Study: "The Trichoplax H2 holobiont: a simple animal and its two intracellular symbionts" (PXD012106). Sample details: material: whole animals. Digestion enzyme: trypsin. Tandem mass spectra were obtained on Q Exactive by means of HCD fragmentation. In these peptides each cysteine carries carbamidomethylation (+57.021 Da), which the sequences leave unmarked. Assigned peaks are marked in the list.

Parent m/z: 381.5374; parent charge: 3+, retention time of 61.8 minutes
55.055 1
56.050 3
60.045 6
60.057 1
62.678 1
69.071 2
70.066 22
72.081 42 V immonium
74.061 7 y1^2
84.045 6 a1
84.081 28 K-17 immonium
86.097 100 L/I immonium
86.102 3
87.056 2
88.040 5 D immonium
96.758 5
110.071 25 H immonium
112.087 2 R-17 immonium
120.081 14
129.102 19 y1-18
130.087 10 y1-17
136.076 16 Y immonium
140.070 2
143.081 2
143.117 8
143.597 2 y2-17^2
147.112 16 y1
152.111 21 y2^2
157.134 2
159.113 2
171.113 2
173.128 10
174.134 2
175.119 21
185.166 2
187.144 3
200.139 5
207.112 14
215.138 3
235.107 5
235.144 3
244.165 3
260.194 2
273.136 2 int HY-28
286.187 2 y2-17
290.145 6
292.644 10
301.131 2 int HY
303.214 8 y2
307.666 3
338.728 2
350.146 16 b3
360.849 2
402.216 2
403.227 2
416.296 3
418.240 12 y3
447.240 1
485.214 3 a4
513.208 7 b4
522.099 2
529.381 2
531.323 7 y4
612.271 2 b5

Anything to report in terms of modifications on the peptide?
Yes, record cyclisation to pyroglutamate on the N-terminus.

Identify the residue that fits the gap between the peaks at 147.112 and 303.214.
Observed 156.102, residue mass 156.101, matched to arginine (R).

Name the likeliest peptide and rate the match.
1. (pyro)-QTHYVLDRK	0.95

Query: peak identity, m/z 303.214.
m/z 303.214 is due to y2, that is, the last 2 residues (RK), charge 1+.

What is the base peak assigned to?
The signal at m/z 86.097 corresponds to L/I immonium, namely the immonium ion of leucine or isoleucine.

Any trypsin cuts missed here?
Yes, 1; the enzyme did not cut after R8.

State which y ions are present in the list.
y1, y2, y3 and y4.